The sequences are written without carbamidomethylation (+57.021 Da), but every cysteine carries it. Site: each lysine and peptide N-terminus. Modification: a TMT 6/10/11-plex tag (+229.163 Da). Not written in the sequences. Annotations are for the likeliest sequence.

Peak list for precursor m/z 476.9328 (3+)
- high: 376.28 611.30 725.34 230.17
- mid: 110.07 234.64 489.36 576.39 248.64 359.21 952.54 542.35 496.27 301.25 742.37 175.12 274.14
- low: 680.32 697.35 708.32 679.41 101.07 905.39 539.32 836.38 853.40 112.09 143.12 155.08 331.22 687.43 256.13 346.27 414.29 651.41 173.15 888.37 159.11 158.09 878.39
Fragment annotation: 376.28 -> y1; 489.36 -> y2; 576.39 -> y3; 359.21 -> b1; 496.27 -> b2; 248.64 -> b2^2+; 611.30 -> b3; 725.34 -> b4; 853.40 -> b5; 687.43 -> y4-NH3; 708.32 -> b4-NH3; 836.38 -> b5-NH3; 331.22 -> a1; 697.35 -> a4; 101.07 -> imm Q; 110.07 -> imm H; 230.17 -> tag ion
Ranked matches:
* EHDNQSIK - 0.99
PTMs: only the fixed ones
Matched intensity: 64%
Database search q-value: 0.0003
Source protein: Electron transfer flavoprotein subunit alpha (fixB, Q0KDF9)

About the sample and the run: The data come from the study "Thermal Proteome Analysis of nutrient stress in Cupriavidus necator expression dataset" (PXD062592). The sample originates from Cupriavidus necator H16. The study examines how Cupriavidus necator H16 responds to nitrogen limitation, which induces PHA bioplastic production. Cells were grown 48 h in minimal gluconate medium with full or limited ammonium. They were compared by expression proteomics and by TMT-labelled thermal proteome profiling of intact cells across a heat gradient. Sample details: strain: H16; material: cells. The protein sample was treated with trypsin for digestion. Instrument of acquisition: Q Exactive. The peak lists were processed by MaxQuant, which moves fragments of known charge to their 1+ m/z.